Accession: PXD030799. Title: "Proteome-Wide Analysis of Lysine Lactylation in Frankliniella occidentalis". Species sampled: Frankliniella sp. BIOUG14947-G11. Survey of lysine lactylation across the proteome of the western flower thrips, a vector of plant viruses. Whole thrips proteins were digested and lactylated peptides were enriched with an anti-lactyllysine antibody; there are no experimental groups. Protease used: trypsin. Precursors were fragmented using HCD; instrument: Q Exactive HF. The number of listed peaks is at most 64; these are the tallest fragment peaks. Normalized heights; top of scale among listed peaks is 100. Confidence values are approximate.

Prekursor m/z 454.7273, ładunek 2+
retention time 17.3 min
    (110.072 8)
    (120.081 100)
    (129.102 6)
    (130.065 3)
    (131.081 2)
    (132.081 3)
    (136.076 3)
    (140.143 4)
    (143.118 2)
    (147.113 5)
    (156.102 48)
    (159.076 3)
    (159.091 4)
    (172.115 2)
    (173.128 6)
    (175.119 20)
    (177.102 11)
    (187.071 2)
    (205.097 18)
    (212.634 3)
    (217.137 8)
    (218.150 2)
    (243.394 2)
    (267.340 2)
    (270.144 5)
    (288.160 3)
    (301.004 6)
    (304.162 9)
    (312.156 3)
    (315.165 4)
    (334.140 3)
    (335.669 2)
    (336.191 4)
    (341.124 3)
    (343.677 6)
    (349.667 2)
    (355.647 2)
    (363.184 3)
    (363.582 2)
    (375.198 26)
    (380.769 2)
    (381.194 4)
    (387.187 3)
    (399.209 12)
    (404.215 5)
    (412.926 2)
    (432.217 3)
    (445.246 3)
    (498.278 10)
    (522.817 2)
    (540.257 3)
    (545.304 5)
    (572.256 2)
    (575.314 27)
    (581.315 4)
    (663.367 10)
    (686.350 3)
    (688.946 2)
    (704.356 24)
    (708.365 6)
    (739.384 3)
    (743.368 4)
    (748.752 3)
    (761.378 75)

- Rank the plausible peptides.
  * FGEK(lac)AER (0.90)

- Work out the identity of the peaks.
  - immonium F, 120.081
- int. GE-CO, 159.076
- y1+, 175.119
- a2+, 177.102
- int. GE, 187.071
- b2+, 205.097
- y4++, 288.160
- y2+, 304.162
- b3+, 334.140
- y5-H2O++, 343.677
- y3+, 375.198
- y6++, 381.194
- int. GEK(lac), 387.187
- y4+, 575.314
- y5-H2O+, 686.350
- y5+, 704.356
- y6-H2O+, 743.368
- y6+, 761.378

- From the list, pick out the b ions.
  b2 and b3.

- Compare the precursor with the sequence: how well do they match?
  With a calculated m/z of 454.7272, the error comes to +0.1 ppm.

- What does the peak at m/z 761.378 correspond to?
  Ion y6+ is the peak at m/z 761.378: the last 6 residues (GEKAER), charge 1+.